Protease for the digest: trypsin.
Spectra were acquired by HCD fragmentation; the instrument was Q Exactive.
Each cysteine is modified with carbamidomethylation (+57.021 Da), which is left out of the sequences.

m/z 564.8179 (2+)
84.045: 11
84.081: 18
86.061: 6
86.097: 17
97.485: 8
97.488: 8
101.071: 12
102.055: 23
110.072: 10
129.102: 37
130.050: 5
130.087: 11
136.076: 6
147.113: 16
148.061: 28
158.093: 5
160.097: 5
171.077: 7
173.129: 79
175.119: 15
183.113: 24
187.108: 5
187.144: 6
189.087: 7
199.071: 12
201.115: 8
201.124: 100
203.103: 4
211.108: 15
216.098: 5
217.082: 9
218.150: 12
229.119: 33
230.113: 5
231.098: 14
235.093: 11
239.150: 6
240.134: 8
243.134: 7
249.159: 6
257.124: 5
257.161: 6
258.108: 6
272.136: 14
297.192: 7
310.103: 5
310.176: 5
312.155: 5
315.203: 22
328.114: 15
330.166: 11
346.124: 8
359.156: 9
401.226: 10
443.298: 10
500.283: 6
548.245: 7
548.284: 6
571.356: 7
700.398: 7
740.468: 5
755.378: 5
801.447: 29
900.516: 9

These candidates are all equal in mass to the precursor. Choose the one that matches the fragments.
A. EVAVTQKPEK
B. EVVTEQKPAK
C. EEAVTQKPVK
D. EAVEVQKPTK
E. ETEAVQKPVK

Candidate B: EVVTEQKPAK. The number of matched b and y ions is 3 for A, 10 for B, 1 for C, 1 for D and 2 for E.

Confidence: near certain
Peaks accounted for:
y_1	147.113
y_2	218.150
y_3	315.203
y_4	443.298
y_5	571.356
y_6	700.398
y_7	801.447
y_7++	401.226
y_8	900.516
b_2	229.119
y_1-H2O	129.102
y_1-NH3	130.087
y_3-H2O	297.192
b_2-H2O	211.108
b_3-H2O	310.176
a_1	102.055
a_2	201.124
int. VTE-H2O	312.155
int. VTE	330.166
int. TEQ	359.156
imm. E-H2O	84.045
imm. K-NH3	84.081
imm. Q	101.071